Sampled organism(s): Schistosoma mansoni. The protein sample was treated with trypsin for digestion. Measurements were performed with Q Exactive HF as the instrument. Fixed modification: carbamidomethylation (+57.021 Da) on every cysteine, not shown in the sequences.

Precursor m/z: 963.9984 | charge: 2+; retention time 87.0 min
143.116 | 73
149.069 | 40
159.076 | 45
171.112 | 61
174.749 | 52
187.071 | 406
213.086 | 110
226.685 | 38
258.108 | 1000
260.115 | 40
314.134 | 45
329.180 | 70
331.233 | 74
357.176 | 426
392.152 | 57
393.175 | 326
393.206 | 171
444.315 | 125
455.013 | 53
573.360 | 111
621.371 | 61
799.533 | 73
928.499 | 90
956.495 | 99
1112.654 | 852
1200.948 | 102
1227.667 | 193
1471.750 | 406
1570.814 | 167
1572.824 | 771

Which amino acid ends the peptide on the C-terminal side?
K (lysine).

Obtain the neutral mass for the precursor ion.
Result 1925.982 Da; calc: (m/z − 1.00728) × 2.

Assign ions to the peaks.
258.11 b3, 1112.65 y10, 357.18 b4, 1471.75 y13, 187.07 b2, 1570.81 y14, 444.32 y4, 573.36 y5, 213.09 int(DP), 331.23 y3, 799.53 y7, 143.12 int(AV-CO), 329.18 a4, 171.11 int(AV), 159.08 a2, 314.13 int(DPT)

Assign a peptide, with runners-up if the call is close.
DAAVVDEDPTDLIEIALK - 99%

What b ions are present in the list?
b2, b3 and b4.